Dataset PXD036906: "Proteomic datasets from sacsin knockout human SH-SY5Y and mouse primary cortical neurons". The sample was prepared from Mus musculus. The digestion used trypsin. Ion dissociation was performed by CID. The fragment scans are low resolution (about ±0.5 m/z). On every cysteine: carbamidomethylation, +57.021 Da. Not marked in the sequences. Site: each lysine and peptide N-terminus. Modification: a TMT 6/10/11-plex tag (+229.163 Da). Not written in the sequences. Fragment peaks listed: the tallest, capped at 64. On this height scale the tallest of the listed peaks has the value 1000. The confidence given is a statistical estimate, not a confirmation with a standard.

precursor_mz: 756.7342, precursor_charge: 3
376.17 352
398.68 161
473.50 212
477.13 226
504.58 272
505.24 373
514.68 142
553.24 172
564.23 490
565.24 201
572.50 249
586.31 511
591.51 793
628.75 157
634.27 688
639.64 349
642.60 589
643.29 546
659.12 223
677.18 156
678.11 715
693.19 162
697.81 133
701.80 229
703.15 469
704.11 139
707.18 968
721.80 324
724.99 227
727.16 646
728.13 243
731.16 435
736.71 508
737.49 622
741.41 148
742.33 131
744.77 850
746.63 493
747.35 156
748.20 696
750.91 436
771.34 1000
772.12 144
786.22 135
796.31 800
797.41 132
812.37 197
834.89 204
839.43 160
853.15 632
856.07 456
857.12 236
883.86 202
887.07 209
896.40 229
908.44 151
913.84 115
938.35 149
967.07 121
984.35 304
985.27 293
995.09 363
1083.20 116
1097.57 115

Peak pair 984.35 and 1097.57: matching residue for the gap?
Peak-to-peak difference 113.22; matches leucine or isoleucine (L/I), residue mass 113.08.

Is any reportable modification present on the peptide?
No modifications to list.

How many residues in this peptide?
Its length is 15 residues.

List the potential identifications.
1) STLQHPDYLQEYSTK 99%

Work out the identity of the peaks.
376.17 -> y1, 398.68 -> b5++, 477.13 -> y2, 505.24 -> b7++, 564.23 -> y3, 565.24 -> y3 isotope, 586.31 -> b8++, 642.60 -> b9++, 697.81 -> b10-H2O++, 707.18 -> b10++, 727.16 -> y4, 728.13 -> y4 isotope, 736.71 -> y10++, 750.91 -> parent-H2O+++, 771.34 -> b11++, 796.31 -> b5, 797.41 -> b5 isotope, 853.15 -> b12++, 896.40 -> b13++, 984.35 -> y6, 1097.57 -> y7

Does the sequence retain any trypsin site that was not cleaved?
None.

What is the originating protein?
Receptor tyrosine-protein kinase erbB-4 (Erbb4, Q61527), residues 1251 to 1265.

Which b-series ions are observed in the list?
b5, b7, b8, b9, b10, b11, b12 and b13.

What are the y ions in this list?
y1, y2, y3, y4, y6, y7 and y10.